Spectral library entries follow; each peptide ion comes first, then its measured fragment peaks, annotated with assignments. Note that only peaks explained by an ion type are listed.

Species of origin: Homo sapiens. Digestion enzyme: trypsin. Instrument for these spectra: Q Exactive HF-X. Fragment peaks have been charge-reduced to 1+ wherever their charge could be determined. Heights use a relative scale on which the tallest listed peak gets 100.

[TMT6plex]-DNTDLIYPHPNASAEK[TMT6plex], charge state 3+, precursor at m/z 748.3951
BEGIN PEAKS
102.055;4 <imm(E)>
110.072;51 <imm(H)>
136.076;59 <imm(Y)>
158.093;7 <internal NA-CO>
184.109;4 <internal PN-CO>
186.088;3 <internal NA>
207.125;33 <internal PH-CO>
212.104;21 <internal PN>
230.171;86 <cleaved tag>
235.120;33 <internal PH>
283.142;11 <internal PNA>
345.198;7 <b_1>
376.277;42 <y_1>
398.184;5 <internal YPH>
459.242;6 <b_2>
505.320;21 <y_2>
560.290;4 <b_3>
576.357;20 <y_3>
657.306;3 <b_4-H2O>
663.391;23 <y_4>
675.317;78 <b_4>
734.428;21 <y_5>
760.406;5 <a_5>
788.402;100 <b_5>
831.443;5 <y_6-NH3>
848.471;17 <y_6>
873.493;11 <a_6>
901.487;82 <b_6>
928.502;4 <y_7-NH3>
945.524;83 <y_7>
1036.554;8 <a_7>
1064.551;44 <b_7>
1064.571;6 <y_8-H2O>
1082.585;8 <y_8>
1179.637;8 <y_9>
END PEAKS
ID confidence: high, 99%

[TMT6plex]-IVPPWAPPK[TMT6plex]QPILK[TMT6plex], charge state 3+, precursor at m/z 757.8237
BEGIN PEAKS
159.092;10 <imm(W)>
230.171;100 <cleaved tag>
284.140;6 <internal PW>
315.260;30 <a_1>
343.255;73 <b_1>
355.177;6 <internal PWA>
376.277;19 <y_1>
381.193;11 <internal PPW>
414.329;12 <a_2>
442.324;68 <b_2>
452.230;23 <internal PPWA>
489.361;12 <y_2>
539.377;10 <b_3>
680.431;9 <internal PPK[TMT6plex]Q>
699.498;28 <y_4>
822.510;6 <b_5>
893.547;6 <b_6>
1184.817;5 <y_6>
1281.869;21 <y_7>
1378.922;80 <y_8>
1449.960;9 <y_9>
1830.147;21 <y_12>
END PEAKS
ID confidence: high, 99%

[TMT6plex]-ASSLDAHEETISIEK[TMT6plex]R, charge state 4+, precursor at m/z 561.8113
BEGIN PEAKS
102.055;4 <imm(E)>
110.072;100 <imm(H)>
112.087;3 <imm(R-NH3)>
158.093;3 <y_1-NH3>
175.119;17 <y_1>
181.109;6 <internal AH-CO>
201.124;6 <internal SL>
209.104;11 <internal AH>
213.088;4 <internal ET-H2O>
230.171;40 <cleaved tag>
231.098;3 <internal ET>
239.114;3 <internal HE-CO>
259.093;4 <internal EE>
267.111;7 <internal HE>
273.214;3 <a_1>
301.208;6 <b_1>
388.241;6 <b_2>
447.278;4 <a_3>
457.264;3 <b_3-H2O>
475.273;20 <b_3>
532.379;24 <y_2>
588.357;8 <b_4>
644.395;4 <y_3-NH3>
703.385;75 <b_5>
774.422;30 <b_6>
844.511;4 <y_5-NH3>
861.538;8 <y_5>
883.486;5 <a_7>
911.480;6 <b_7>
974.622;4 <y_6>
1040.525;7 <b_8>
1075.671;19 <y_7>
1169.568;6 <b_9>
1186.704;6 <y_8-H2O>
1204.716;32 <y_8>
1252.605;5 <b_10-H2O>
1270.620;3 <b_10>
1315.747;11 <y_9-H2O>
1333.757;61 <y_9>
1470.815;18 <y_10>
1541.852;3 <y_11>
1656.883;3 <y_12>
2244.226;5 <precursor>
END PEAKS
ID confidence: high, 99%